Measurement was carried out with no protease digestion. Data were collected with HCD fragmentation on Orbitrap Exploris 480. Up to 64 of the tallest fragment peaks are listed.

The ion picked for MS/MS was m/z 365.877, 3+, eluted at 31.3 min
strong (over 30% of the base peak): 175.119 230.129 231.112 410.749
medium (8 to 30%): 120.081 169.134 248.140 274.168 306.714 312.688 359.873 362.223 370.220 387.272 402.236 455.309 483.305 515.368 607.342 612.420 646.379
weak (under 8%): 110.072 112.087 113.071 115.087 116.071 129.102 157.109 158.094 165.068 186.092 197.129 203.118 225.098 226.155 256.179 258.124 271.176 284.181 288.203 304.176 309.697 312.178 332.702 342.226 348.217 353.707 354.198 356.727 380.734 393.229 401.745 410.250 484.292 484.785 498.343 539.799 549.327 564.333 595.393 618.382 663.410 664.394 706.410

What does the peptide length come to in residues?
A total of 9 residues.

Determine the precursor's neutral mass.
1094.609 Da = 3 × (m/z − 1.00728).

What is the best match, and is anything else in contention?
QFPVGRVHR (firm)

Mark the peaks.
- y1, 175.119
- y2, 312.178
- y4++, 284.181
- y5++, 312.688
- y6++, 362.223
- y7++, 410.749
- y7+++, 274.168
- y1-H2O, 157.109
- y1-NH3, 158.094
- y5-NH3, 607.342
- y5-NH3++, 304.176
- y6-NH3, 706.410
- y6-NH3++, 353.707
- y7-NH3++, 402.236
- b2-H2O, 258.124
- a2, 248.140
- parent-H2O+++, 359.873
- int PV-CO, 169.134
- int PV, 197.129
- int PVGR, 410.250
- int PVGRVH, 646.379
- imm. H, 110.072
- imm. R-NH3, 112.087
- imm. F, 120.081
Likely interfering peptide: RVNIPKVLR/3 at m/z 365.58, with b2 256.179, y2 288.203, b3 370.220, y3 387.272, b4 483.305, y4 515.368, y5 612.420